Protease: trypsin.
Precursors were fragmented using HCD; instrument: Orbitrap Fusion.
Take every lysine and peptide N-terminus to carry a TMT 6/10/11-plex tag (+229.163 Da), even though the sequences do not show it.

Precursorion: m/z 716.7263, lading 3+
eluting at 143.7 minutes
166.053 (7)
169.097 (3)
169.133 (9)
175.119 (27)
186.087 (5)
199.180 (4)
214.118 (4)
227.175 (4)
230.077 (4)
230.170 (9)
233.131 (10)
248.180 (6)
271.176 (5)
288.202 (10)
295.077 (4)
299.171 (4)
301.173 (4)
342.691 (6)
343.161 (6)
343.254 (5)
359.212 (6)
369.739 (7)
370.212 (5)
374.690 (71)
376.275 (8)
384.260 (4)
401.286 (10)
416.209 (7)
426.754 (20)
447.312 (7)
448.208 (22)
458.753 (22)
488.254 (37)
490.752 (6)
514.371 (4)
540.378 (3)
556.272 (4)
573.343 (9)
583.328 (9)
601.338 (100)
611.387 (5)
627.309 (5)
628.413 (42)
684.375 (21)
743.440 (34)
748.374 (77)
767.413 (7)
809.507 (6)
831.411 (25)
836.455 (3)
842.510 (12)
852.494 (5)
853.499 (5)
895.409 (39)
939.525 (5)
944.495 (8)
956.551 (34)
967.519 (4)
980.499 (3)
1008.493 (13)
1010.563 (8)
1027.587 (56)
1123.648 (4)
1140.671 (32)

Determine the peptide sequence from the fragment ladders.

The precursor sits at m/z 716.7263 with charge 3+, so the neutral mass is 2147.157 Da.

y ladder as read from the C-terminus, with water plus a proton (19.018) as the base:
y1 175.119: +156.101 = R
y2 288.202: +113.083 = L/I
y3 401.286: +113.084 = L/I
y4 514.371: +113.085 = L/I
y5 628.413: +114.042 = N
y6 743.440: +115.027 = D
y7 842.510: +99.070 = V
y8 956.551: +114.041 = N
y9 1027.587: +71.036 = A
y10 1140.671: +113.084 = L/I
Subtracting the last y ion from MH+: 1007.49 = an unresolved gap

The b-ion series, read from the N-terminus, with a start of 1.007 (one proton):
b1 359.212: +358.205 = E with the terminal +229.16
b2 488.254: +129.042 = E
b3 601.338: +113.084 = L/I
b4 748.374: +147.036 = M(+15.99)
b5 895.409: +147.035 = M(+15.99)
b6 1008.493: +113.084 = L/I

Match = EEIM[+15.9949]M[+15.9949]ILANVDNILIR, mass (calc.) = 2147.153 Da. These steps cannot tell L from I.

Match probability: 0.99
Identified fragments: y1 = 175.119 | AN internal = 186.087 | IL-28 internal = 199.180 | NV internal = 214.118 | IL internal = 227.175 | DN internal = 230.077 | whole tag = 230.170 | y2-17 = 271.176 | y2 = 288.202 | M[+15.9949]M[+15.9949] internal = 295.077 | LAN internal = 299.171 | DNI internal = 343.161 | b1 = 359.212 | y3-17 = 384.260 | y3 = 401.286 | b2 = 488.254 | y4 = 514.371 | a3 = 573.343 | b3-18 = 583.328 | b3 = 601.338 | y5-17 = 611.387 | y5 = 628.413 | b4-64 = 684.375 | y6 = 743.440 | b4 = 748.374 | b5-64 = 831.411 | y7 = 842.510 | b5 = 895.409 | y8-17 = 939.525 | b6-64 = 944.495 | y8 = 956.551 | a6 = 980.499 | b6 = 1008.493 | y9-17 = 1010.563 | y9 = 1027.587 | y10-17 = 1123.648 | y10 = 1140.671